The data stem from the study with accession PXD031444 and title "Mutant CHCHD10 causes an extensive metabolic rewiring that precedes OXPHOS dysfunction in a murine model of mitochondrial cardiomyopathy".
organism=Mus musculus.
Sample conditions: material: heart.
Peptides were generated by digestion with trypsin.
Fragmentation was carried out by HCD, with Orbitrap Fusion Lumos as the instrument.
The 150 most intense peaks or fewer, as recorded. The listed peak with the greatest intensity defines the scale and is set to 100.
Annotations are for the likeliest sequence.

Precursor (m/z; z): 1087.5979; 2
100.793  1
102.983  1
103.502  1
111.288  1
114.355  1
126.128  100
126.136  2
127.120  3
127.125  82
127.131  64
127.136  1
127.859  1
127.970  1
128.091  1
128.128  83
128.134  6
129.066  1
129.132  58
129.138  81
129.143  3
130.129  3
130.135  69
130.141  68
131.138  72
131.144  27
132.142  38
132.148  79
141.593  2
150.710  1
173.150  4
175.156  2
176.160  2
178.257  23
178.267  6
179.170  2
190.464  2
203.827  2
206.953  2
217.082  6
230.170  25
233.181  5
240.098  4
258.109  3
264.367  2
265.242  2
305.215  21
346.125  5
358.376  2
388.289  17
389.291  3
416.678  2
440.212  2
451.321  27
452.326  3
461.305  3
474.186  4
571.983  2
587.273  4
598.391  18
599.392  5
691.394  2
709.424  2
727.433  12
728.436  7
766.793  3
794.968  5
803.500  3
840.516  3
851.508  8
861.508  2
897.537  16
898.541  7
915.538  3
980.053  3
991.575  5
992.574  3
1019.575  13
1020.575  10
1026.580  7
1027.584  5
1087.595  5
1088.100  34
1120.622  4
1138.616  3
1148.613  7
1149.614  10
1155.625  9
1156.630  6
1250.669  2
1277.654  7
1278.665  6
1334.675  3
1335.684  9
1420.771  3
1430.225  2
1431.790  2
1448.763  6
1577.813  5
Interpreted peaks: 451.32 (y1) | 598.39 (y2) | 727.43 (y3) | 840.52 (y4) | 897.54 (y5) | 1026.58 (y6) | 1155.63 (y7) | 217.08 (b2) | 346.13 (b3) | 474.19 (b4) | 587.27 (b5) | 1019.58 (b6) | 1148.61 (b7) | 1277.65 (b8) | 1334.68 (b9) | 709.42 (y3-H2O) | 991.58 (a6) | 1120.62 (a7) | 1087.60 (precursor^2) | 691.39 (int. K(tmtpro)EE) | 803.50 (int. EQLK(tmtpro)) | 305.22 (cleaved tag) | 126.13 (reporter ion) | 126.14 (reporter ion) | 127.12 (reporter ion) | 127.13 (reporter ion) | 127.13 (reporter ion) | 127.14 (reporter ion) | 128.13 (reporter ion) | 128.13 (reporter ion) | 129.13 (reporter ion) | 129.14 (reporter ion) | 129.14 (reporter ion) | 130.13 (reporter ion) | 130.14 (reporter ion) | 130.14 (reporter ion) | 131.14 (reporter ion) | 131.14 (reporter ion) | 132.14 (reporter ion) | 132.15 (reporter ion) | 452.33 (y1 iso1) | 599.39 (y2 iso1) | 728.44 (y3 iso1) | 898.54 (y5 iso1) | 992.57 (a6 iso1) | 1020.58 (b6 iso1) | 1027.58 (y6 iso1) | 1156.63 (y7 iso1) | 1278.67 (b8 iso1)
Peptide: SEEQLK(tmtpro)EEGIEFK(tmtpro), confident, 99%
Modified residues: a TMTpro tag on K6 and a TMTpro tag on K13
Molecular formula: C84[13C]14H158N18[15N]4O32
Error: +2.2 ppm
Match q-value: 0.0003
Species: Mus musculus
Measured neutral mass: 2173.181 Da
Stretches of unproven order: S1-E2